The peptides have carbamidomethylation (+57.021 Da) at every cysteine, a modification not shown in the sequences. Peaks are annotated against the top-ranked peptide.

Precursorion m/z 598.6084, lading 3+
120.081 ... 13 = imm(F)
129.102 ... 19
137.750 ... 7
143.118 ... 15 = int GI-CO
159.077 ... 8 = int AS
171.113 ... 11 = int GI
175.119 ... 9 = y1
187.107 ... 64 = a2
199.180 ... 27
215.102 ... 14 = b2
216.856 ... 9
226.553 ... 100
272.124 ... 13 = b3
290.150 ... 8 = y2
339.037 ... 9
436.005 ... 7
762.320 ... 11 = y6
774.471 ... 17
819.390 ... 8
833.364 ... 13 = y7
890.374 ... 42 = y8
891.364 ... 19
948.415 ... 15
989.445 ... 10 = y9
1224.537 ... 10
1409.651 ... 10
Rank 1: DVGIDASFVGAYGHDDR (99%)
Calculated monoisotopic mass: 1792.8016 Da
Mass error: +1.0 ppm
Explained intensity: 47%
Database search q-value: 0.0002
Protein's organism: Fervidobacterium gondwanense
Observed mass: 1792.803 Da

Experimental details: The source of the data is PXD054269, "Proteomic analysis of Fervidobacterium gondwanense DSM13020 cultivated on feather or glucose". The sample is from Fervidobacterium gondwanense DSM 13020. Sample details: strain: DSM 13020; genome: CP126501. Cleavage enzyme: trypsin. Tandem mass spectra were obtained on Orbitrap Exploris 480.